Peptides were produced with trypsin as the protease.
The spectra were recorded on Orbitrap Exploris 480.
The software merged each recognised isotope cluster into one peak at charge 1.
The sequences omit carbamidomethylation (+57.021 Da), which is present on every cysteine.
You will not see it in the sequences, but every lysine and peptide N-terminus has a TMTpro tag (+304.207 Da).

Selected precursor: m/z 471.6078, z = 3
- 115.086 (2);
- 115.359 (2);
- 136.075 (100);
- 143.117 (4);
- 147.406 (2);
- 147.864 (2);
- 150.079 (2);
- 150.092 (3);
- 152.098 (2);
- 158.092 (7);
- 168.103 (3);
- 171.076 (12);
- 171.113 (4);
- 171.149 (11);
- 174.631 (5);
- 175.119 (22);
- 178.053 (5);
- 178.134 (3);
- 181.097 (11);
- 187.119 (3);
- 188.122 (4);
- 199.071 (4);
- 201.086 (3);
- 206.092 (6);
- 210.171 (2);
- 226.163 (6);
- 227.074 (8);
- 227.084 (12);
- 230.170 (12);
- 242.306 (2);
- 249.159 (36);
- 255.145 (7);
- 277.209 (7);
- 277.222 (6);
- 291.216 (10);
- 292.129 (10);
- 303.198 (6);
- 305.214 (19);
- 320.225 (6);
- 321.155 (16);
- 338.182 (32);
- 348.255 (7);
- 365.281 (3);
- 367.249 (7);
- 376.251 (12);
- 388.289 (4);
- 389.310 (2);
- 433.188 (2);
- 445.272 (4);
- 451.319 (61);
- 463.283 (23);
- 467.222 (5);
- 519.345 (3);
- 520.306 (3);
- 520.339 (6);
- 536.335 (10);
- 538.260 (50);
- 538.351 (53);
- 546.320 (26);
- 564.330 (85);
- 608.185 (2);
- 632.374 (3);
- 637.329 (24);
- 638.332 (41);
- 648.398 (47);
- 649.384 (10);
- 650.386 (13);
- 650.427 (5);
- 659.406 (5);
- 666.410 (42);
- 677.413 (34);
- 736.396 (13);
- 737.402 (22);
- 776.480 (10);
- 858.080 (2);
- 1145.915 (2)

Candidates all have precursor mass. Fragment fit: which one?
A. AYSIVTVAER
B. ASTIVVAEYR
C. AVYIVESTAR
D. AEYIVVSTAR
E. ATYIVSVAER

The answer is B.

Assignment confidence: confident, 99%
Fragment matches: 136.075 immonium Y | 143.117 int(VA-CO) | 158.092 y1-NH3 | 171.113 int(VA) | 175.119 y1 | 201.086 int(AE) | 305.214 whole tag | 321.155 y2-NH3 | 338.182 y2 | 348.255 a1 | 376.251 b1 | 445.272 b2-H2O | 463.283 b2 | 467.222 y3 | 536.335 a3 | 538.260 y4 | 546.320 b3-H2O | 564.330 b3 | 637.329 y5 | 659.406 b4-H2O | 677.413 b4 | 736.396 y6 | 776.480 b5